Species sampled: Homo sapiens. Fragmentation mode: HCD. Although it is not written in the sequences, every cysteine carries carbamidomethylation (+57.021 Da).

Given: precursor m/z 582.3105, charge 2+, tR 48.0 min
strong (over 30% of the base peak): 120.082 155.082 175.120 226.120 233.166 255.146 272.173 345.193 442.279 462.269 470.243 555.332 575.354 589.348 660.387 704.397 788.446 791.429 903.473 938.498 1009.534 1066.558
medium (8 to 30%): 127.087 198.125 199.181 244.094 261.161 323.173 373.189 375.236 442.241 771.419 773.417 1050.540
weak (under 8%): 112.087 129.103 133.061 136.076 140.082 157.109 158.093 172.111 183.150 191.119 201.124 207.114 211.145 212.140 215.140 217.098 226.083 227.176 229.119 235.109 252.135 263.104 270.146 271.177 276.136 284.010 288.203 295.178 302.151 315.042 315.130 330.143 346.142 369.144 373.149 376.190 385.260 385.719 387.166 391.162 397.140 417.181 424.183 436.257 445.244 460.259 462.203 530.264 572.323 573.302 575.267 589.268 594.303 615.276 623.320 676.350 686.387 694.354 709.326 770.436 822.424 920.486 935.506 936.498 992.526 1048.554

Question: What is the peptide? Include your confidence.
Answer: PGAFSELSSLR (prob. 0.99)

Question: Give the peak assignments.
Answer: [(112.087, "imm. R-NH3"), (120.082, "imm. F"), (127.087, "a2"), (155.082, "b2"), (157.109, "y1-H2O"), (158.093, "y1-NH3"), (175.120, "y1"), (198.125, "a3"), (201.124, "internal LS"), (207.114, "internal FS-CO"), (217.098, "internal FS-H2O"), (226.120, "b3"), (235.109, "internal FS"), (271.177, "y2-NH3"), (276.136, "internal GAF"), (288.203, "y2"), (345.193, "a4"), (373.189, "b4"), (375.236, "y3"), (445.244, "y4-NH3"), (462.269, "y4"), (573.302, "p-H2O++"), (575.354, "y5"), (589.268, "b6"), (686.387, "y6-H2O"), (704.397, "y6"), (773.417, "y7-H2O"), (791.429, "y7"), (920.486, "y8-H2O"), (938.498, "y8"), (1009.534, "y9"), (1048.554, "y10-H2O"), (1066.558, "y10")]

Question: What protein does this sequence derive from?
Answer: Podocan (PODN, Q7Z5L7), residues 255 to 265.

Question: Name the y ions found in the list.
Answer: y1, y2, y3, y4, y5, y6, y7, y8, y9 and y10.